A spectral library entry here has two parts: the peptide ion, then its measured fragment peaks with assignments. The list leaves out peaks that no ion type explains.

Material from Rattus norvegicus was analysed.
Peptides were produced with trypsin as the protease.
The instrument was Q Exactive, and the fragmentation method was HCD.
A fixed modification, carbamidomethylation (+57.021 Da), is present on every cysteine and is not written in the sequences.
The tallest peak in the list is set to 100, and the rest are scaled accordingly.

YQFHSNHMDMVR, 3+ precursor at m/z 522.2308
158.0932 15 y_1-NH3+
175.1191 100 y_1+
275.1022 15 b_2-NH3+
292.1294 30 b_2+
405.2278 31 y_3+
520.2540 34 y_4+
651.2964 30 y_5+
902.3978 18 y_7+
Assignment confidence: confident

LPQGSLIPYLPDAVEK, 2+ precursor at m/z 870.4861
147.1128 8 y_1+
171.1131 4 int AV
183.1494 12 a_2+
211.1439 8 b_2+
213.0869 6 int PD
226.1188 17 int PQ
258.1457 8 y_2-H2O+
261.1238 6 int PY
276.1570 7 y_2+
283.1404 14 int PQG
284.1238 7 int PDA
286.1405 8 int DAV
339.2041 5 b_3+
370.1729 10 int PQGS
371.2281 4 int GSLI
374.2069 5 int IPY
383.1921 6 int PDAV
396.2263 6 b_4+
446.2600 10 y_4+
455.2593 5 a_5+
465.2436 10 b_5-H2O+
483.2567 17 b_5+
512.2371 4 int PDAVE
568.3474 14 a_6+
578.3286 14 b_6-H2O+
579.3167 6 b_6-NH3+
596.3403 38 b_6+
657.3218 5 int PYLPDA
658.3413 37 y_6+
681.4264 12 a_7+
691.4146 4 b_7-H2O+
709.4250 17 b_7+
771.4218 7 y_7+
934.4953 4 y_8+
969.5344 6 b_9+
1031.5408 100 y_9+
1082.6125 6 b_10+
1144.6307 15 y_10+
1257.6986 4 y_11+
1344.7268 4 y_12+
1401.7635 11 y_13+
1512.7888 4 y_14-NH3+
Assignment confidence: confident

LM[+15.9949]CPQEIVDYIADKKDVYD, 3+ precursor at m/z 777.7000
197.1288 28 b_2-CH4SO+
261.1271 100 b_2+
297.1080 26 y_2+
357.1572 20 b_3-CH4SO+
393.1601 15 a_3+
421.1565 28 b_3+
767.3883 22 y_6+
882.4199 20 y_7+
953.4603 38 y_8+
955.9745 35 y_16++
1048.5358 28 y_9-H2O+
1229.5908 18 y_10+
1344.6511 33 y_11+
1443.6838 24 y_12+
Assignment confidence: confident